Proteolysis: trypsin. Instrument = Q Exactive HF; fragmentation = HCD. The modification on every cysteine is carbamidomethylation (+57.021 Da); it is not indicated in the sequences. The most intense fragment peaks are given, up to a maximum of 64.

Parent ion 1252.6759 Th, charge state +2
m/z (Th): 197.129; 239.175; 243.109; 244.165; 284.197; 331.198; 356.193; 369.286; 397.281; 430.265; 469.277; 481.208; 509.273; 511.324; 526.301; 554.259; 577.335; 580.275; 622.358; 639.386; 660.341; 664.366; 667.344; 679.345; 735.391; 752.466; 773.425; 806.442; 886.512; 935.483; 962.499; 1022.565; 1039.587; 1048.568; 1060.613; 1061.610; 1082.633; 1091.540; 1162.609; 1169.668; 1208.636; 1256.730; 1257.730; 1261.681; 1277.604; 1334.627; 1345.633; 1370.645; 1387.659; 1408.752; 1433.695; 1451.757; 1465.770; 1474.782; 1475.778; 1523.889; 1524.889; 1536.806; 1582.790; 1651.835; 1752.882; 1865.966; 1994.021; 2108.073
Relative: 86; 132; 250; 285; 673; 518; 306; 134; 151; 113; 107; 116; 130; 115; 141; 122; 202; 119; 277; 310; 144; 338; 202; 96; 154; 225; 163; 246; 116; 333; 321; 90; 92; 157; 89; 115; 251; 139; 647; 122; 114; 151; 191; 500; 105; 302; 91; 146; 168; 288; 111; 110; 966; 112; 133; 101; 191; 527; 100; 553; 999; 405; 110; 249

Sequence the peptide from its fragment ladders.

Neutral mass 2503.337 Da (precursor m/z 1252.6759, 2+).

The y series goes from the C-terminus, and its starting value is water plus a proton (19.018):
y2 244.165: +225.147 = a gap (could be K + P, in either order)
y3 331.198: +87.033 = S
y4 430.265: +99.067 = V
y5 577.335: +147.070 = F
y6 664.366: +87.031 = S
y8 806.442: +142.076 = maybe A + A
y9 935.483: +129.041 = E
y10 1048.568: +113.085 = L/I
y11 1162.609: +114.041 = N
y12 1261.681: +99.072 = V
y13 1408.752: +147.071 = F
y14 1465.770: +57.018 = G
y15 1536.806: +71.036 = A
y16 1651.835: +115.029 = D
y17 1752.882: +101.047 = T
y18 1865.966: +113.084 = L/I
y19 1994.021: +128.055 = Q
y20 2108.073: +114.052 = N
Final y -> MH+: 396.27 = an unassigned stretch

b ladder, read from the N-terminal end, beginning with a proton (1.007):
b 284.197: +283.190 = an unassigned stretch
b 397.281: +113.084 = L/I
b 511.324: +114.043 = N
b 639.386: +128.062 = Q
b 752.466: +113.080 = L/I
b 1039.587: +287.121 = a gap (could be T + W, in either order)

So far the sequence reads [283.190 Da]LNQLTDAGFVNLE[142.076 Da]SFVS[225.147 Da], with masses in place of the unread parts. Read L as L or I.

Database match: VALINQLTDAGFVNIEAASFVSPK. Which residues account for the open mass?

VAL weighs 283.190, for the gap of 283.190.
AA weighs 142.074, for the gap of 142.076.
PK weighs 225.148, for the gap of 225.147.
Total: 2503.332 Da calculated, 2503.337 Da from the precursor.

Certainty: secure, 99%
Identified fragments: int NQ at 243.11, y2 at 244.17, b3 at 284.20, y3 at 331.20, int INQ at 356.19, a4 at 369.29, b4 at 397.28, y4 at 430.27, int LINQ at 469.28, b5 at 511.32, y5 at 577.34, b6-NH3 at 622.36, b6 at 639.39, y6 at 664.37, b7 at 752.47, y8 at 806.44, y9 at 935.48, b10 at 1039.59, y10 at 1048.57, y11 at 1162.61, y12 at 1261.68, y13 at 1408.75, y14 at 1465.77, y15 at 1536.81, y16 at 1651.84, y17 at 1752.88, y18 at 1865.97, y19 at 1994.02, y20 at 2108.07